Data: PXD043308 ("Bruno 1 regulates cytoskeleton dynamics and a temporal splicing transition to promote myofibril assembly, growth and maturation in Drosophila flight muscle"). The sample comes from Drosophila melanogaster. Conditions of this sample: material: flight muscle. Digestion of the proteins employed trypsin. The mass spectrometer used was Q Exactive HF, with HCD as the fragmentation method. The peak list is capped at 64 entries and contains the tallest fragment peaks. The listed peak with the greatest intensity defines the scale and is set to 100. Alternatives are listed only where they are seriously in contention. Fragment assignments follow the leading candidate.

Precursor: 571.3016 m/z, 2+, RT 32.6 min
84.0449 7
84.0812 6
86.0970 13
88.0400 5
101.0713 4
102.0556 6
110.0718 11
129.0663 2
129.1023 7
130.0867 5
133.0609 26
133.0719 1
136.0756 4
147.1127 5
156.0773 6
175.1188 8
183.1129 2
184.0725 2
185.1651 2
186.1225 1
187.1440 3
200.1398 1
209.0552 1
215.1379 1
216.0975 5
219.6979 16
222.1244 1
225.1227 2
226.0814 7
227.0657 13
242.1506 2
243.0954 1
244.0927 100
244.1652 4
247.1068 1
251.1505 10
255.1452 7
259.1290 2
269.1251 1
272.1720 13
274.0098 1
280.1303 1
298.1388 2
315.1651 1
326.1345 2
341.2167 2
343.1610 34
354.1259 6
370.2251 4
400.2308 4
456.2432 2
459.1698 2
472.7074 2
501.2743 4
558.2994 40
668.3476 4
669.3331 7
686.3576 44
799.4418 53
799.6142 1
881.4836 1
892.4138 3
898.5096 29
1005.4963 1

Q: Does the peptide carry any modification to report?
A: No modifications to list.

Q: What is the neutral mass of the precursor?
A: It is 1140.589 Da, since (m/z − 1.00728) × 2 gives that value.

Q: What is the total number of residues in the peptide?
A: 10 residues.

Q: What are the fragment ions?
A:
- y1, 175.1188
- y2, 272.1720
- y3, 400.2308
- y4, 501.2743
- y5, 558.2994
- y6, 686.3576
- y7, 799.4418
- y8, 898.5096
- b2, 244.0927
- b3, 343.1610
- b4, 456.2432
- y2-NH3, 255.1452
- y6-H2O, 668.3476
- y6-NH3, 669.3331
- y8-NH3, 881.4836
- b2-H2O, 226.0814
- b2-NH3, 227.0657
- b3-NH3, 326.1345
- a1, 88.0400
- a2, 216.0975
- a3, 315.1651
- int(LQ), 242.1506
- int(QVL), 341.2167
- immonium Q-NH3, 84.0449
- immonium L/I, 86.0970
- immonium Q, 101.0713

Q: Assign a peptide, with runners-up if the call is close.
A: DQVLQGTQPR - near certain, 99%

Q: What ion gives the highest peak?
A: What appears at m/z 244.0927 is b2, namely the first 2 residues (DQ), charge 1+.

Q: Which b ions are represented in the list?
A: b2, b3 and b4.

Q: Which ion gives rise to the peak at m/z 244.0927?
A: The peak at m/z 244.0927 is the ion b2, which here means the first 2 residues (DQ), charge 1+.